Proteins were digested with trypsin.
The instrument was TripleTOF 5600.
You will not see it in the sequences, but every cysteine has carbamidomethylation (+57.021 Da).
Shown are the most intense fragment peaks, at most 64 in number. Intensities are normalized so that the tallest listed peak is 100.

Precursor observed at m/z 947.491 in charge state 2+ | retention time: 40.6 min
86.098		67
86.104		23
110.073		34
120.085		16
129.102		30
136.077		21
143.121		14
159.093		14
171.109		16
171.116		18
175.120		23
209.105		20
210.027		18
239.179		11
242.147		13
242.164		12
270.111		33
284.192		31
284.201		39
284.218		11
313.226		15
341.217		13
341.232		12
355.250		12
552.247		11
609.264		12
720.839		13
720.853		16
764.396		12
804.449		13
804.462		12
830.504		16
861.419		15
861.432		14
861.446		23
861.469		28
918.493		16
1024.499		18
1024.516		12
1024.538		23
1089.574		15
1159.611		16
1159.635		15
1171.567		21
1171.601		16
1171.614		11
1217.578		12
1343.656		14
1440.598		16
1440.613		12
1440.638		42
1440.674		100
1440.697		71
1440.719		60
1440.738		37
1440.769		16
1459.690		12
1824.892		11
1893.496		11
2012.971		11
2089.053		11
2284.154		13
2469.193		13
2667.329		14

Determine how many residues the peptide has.
Its length is 19 residues.

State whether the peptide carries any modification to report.
No, nothing to report.

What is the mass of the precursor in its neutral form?
1892.967 Da, obtained as 2 × (m/z − 1.00728).

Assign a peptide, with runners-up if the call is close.
GILVAPGDFYGPAGASFVR - confident

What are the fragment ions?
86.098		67 [immonium L/I]
86.104		23 [?]
110.073		34 [?]
120.085		16 [immonium F]
129.102		30 [?]
136.077		21 [immonium Y]
143.121		14 [a2]
159.093		14 [?]
171.109		16 [?]
171.116		18 [b2]
175.120		23 [y1]
209.105		20 [?]
210.027		18 [?]
239.179		11 [?]
242.147		13 [?]
242.164		12 [?]
270.111		33 [PGD internal]
284.192		31 [?]
284.201		39 [b3]
284.218		11 [?]
313.226		15 [?]
341.217		13 [?]
341.232		12 [?]
355.250		12 [?]
552.247		11 [?]
609.264		12 [?]
720.839		13 [?]
720.853		16 [y14++]
764.396		12 [?]
804.449		13 [y8]
804.462		12 [?]
830.504		16 [?]
861.419		15 [?]
861.432		14 [?]
861.446		23 [?]
861.469		28 [y9]
918.493		16 [?]
1024.499		18 [?]
1024.516		12 [y10]
1024.538		23 [?]
1089.574		15 [?]
1159.611		16 [?]
1159.635		15 [?]
1171.567		21 [?]
1171.601		16 [y11]
1171.614		11 [?]
1217.578		12 [?]
1343.656		14 [y13]
1440.598		16 [?]
1440.613		12 [?]
1440.638		42 [?]
1440.674		100 [?]
1440.697		71 [y14]
1440.719		60 [?]
1440.738		37 [?]
1440.769		16 [?]
1459.690		12 [?]
1824.892		11 [?]
1893.496		11 [?]
2012.971		11 [?]
2089.053		11 [?]
2284.154		13 [?]
2469.193		13 [?]
2667.329		14 [?]

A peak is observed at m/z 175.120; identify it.
m/z 175.120 is due to y1, that is, the last residue (R), charge 1+.

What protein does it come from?
N-succinyl-L,L-diaminopimelate aminotransferase (EC, type 2) (SGL43_05901, A0ABM9H5C2), residues 342 to 360 (shared; other genes: 1).

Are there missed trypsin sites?
Zero missed sites.